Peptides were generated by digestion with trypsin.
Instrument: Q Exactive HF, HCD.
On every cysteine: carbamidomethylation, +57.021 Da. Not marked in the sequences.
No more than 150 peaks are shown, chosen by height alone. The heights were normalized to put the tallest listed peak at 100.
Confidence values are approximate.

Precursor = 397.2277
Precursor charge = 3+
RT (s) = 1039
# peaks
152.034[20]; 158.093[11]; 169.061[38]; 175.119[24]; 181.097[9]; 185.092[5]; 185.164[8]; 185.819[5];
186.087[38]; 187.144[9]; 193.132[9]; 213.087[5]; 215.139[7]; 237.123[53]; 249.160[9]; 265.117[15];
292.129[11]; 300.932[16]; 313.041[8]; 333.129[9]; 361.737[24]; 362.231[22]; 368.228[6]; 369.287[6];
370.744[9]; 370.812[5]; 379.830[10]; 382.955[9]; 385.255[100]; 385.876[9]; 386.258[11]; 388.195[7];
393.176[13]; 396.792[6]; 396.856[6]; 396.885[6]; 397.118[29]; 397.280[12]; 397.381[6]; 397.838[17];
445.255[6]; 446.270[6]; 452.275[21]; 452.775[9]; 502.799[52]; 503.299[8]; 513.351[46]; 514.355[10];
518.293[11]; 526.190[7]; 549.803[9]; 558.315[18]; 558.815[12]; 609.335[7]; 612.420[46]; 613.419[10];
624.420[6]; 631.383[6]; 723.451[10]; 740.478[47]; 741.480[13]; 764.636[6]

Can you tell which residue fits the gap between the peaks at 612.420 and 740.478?
The distance between the peaks is 128.058, which fits the residue mass of glutamine (Q), 128.059.

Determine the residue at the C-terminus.
Arginine [R].

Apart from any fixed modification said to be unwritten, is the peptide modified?
None to report.

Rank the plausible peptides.
GQTYQVKPIR
Match probability: 99%

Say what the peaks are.
158.09 → a2
169.06 → b2-NH3
175.12 → y1
186.09 → b2
193.13 → y3++
237.12 → int(TY-CO)
265.12 → int(TY)
292.13 → int(YQ)
362.23 → y6-NH3++
368.23 → y3-NH3
370.74 → y6++
385.26 → y3
386.26 → y3 iso1
393.18 → int(QTY)
452.28 → y7++
452.78 → y7++ iso1
502.80 → y8++
503.30 → y8++ iso1
513.35 → y4
514.36 → y4 iso1
558.32 → y9-NH3++
558.82 → y9-NH3++ iso1
612.42 → y5
613.42 → y5 iso1
723.45 → y6-NH3
740.48 → y6
741.48 → y6 iso1

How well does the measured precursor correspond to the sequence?
The deviation from the calculated m/z of 397.2278 is -0.2 ppm.